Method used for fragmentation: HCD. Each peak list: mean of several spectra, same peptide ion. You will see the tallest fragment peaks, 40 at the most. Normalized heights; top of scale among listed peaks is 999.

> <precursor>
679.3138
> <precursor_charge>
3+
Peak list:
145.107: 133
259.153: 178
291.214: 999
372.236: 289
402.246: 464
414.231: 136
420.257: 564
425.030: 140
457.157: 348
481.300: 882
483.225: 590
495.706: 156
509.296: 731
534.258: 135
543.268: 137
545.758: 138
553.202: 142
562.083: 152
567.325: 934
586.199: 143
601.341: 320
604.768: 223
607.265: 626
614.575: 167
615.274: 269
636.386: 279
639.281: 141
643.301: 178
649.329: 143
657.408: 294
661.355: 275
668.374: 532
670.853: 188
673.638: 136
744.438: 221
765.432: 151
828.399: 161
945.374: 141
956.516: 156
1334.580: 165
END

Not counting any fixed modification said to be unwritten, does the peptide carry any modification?
Reportable modification: yes; an iTRAQ 4-plex tag on the N-terminus, carbamidomethylation on C10 and an iTRAQ 4-plex tag on K14.

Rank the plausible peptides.
[iTRAQ4plex]-NLHPEDDENC[Carbamidomethyl]TFEK[iTRAQ4plex] (high)

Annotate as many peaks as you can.
  145.107 whole tag
  259.153 b1
  291.214 y1
  372.236 b2
  402.246 y2-H2O
  420.257 y2
  457.157 internal PEDD
  481.300 a3
  483.225 b7(2+)
  509.296 b3
  567.325 y3
  586.199 internal PEDDE
  604.768 b9(2+)
  668.374 y4
  673.638 parent-NH3(3+)
  828.399 y5

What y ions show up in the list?
y1, y2, y3, y4 and y5.

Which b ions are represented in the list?
b1, b2, b3, b7 and b9.